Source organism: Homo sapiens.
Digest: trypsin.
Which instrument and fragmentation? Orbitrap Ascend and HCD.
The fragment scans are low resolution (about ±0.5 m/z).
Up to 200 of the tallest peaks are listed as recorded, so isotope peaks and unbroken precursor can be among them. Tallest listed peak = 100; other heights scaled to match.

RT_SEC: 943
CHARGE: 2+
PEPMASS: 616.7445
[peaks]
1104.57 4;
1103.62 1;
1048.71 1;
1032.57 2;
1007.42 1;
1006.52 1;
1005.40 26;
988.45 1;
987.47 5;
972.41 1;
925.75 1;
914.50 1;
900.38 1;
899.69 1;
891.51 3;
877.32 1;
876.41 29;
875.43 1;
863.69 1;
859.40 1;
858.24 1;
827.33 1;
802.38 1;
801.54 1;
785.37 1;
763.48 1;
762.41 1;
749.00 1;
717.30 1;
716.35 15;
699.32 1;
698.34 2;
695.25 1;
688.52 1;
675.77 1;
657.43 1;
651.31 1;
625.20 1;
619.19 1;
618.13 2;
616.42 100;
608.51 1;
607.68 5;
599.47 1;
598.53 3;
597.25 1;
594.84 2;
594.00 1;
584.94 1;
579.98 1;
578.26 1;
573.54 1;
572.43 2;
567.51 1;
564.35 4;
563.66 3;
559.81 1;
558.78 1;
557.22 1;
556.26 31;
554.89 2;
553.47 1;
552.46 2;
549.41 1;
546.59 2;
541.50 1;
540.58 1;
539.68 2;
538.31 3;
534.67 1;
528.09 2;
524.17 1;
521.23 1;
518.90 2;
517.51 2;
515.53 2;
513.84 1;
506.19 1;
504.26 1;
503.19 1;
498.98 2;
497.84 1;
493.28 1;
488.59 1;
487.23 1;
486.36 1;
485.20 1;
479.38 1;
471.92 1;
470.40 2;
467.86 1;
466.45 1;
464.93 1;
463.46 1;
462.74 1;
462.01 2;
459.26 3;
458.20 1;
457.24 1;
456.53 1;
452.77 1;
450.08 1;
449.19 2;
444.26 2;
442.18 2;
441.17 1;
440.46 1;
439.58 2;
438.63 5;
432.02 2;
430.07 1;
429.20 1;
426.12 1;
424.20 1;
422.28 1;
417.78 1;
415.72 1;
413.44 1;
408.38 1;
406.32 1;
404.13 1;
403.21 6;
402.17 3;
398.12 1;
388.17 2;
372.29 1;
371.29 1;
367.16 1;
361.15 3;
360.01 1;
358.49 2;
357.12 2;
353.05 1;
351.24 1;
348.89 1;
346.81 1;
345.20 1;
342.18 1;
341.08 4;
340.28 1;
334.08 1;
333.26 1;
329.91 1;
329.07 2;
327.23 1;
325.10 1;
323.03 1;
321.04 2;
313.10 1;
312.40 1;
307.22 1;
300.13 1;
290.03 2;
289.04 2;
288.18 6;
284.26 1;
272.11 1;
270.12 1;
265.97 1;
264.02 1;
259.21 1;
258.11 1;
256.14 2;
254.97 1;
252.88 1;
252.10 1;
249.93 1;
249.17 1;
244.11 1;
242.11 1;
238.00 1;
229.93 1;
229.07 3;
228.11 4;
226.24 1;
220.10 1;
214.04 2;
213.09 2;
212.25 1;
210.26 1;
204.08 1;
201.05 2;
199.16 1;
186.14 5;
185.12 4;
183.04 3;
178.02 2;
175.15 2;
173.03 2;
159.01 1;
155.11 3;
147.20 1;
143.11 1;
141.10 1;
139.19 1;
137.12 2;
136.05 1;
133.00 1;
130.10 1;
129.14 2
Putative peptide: GAVEC[Carbamidomethyl]C[Carbamidomethyl]PNC[Carbamidomethyl]R[Label:13C(6)15N(4)] (99%)
Molecular formula: C39[13C]6H75N13[15N]4O17S3 | Theoretical neutral mass: 1231.4772 Da | Intensity explained: 29% | Bond coverage: 8 of 9 | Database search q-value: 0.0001 | Source protein: DnaJ homolog subfamily A member 1 (DNAJA1, P31689) | Protein's organism: Homo sapiens
Peak annotations:
b2	129.14
y1	185.12
b3	228.11
y2	345.20
y6(2+)	438.63
y3	459.26
y4-H2O	538.31
y4	556.26
y4 M+1	557.22
prec-H2O(2+)	607.68
y5	716.35
y5 M+1	717.30
y6	876.41
y6 M+1	877.32
y7-H2O	987.47
y7-H2O M+1	988.45
y7	1005.40
y7 M+1	1006.52
y8	1104.57